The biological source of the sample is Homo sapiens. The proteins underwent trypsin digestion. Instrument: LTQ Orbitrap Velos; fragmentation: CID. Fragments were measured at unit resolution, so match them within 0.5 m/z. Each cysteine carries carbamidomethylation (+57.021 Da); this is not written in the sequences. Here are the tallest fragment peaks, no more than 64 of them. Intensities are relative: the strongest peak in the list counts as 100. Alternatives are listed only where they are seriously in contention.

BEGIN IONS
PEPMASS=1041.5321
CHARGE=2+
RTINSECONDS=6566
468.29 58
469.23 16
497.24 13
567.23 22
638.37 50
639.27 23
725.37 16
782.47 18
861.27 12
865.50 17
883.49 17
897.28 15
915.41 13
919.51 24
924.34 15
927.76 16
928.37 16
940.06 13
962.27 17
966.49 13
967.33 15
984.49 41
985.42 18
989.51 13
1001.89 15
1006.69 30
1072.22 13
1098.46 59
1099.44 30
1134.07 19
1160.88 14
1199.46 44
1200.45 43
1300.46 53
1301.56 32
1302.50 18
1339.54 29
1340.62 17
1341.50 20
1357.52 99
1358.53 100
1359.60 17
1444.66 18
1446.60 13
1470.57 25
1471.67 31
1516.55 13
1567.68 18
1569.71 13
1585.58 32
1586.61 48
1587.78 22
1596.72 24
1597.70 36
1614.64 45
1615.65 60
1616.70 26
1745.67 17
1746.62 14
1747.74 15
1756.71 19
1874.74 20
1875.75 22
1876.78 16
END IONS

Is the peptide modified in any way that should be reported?
Yes. Modification(s): a SILAC label on K21.

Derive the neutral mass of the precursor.
It is 2081.050 Da, since (m/z − 1.00728) × 2 gives that value.

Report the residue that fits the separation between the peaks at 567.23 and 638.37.
The gap comes to 71.14. The residue that fits is alanine (A), residue mass 71.04.

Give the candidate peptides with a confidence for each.
* GAVVGIDLGTTNSCVAVMEGK[Label:2H(4)] [confident, 99%]

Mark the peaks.
468.29: y4, 497.24: b6, 567.23: y5, 638.37: y6, 639.27: y6 iso1, 725.37: b8, 782.47: b9, 865.50: b10-H2O, 883.49: b10, 897.28: y8, 927.76: y18++, 966.49: b11-H2O or y9-H2O, 967.33: y9-NH3, 984.49: y9 or b11, 1098.46: y10, 1099.44: y10 iso1, 1199.46: y11, 1300.46: y12, 1301.56: y12 iso1, 1339.54: y13-H2O, 1340.62: y13-H2O iso1, 1357.52: y13, 1358.53: y13 iso1, 1444.66: b15, 1470.57: y14, 1567.68: y15-H2O, 1585.58: y15, 1596.72: b17-H2O, 1597.70: b17-NH3, 1614.64: b17, 1745.67: b18, 1746.62: b18 iso1, 1874.74: b19, 1875.75: b19 iso1

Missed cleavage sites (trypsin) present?
No missed sites.

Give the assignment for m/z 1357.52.
At m/z 1357.52 the ion is y13, which denotes the last 13 residues (GTTNSCVAVMEGK), charge 1+.